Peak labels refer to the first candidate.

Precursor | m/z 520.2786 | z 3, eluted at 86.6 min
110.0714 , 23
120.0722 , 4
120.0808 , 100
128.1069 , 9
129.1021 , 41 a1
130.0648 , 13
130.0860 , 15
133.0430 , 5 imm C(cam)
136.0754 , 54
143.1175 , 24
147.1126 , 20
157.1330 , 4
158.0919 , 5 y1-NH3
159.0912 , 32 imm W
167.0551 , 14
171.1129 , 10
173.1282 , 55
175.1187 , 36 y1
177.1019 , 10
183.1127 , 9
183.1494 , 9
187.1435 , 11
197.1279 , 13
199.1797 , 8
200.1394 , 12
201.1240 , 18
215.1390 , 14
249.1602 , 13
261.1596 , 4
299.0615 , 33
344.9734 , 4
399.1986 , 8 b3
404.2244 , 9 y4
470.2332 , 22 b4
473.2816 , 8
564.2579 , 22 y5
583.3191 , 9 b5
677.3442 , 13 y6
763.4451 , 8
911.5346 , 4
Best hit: [Carbamidomethyl]-VNQAIWLLC[Carbamidomethyl]TGAR (0.75)

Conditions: The sample was sourced from Homo sapiens. Enzymatic digestion was performed using trypsin. The measurements used Q Exactive as the mass spectrometer and HCD for fragmentation.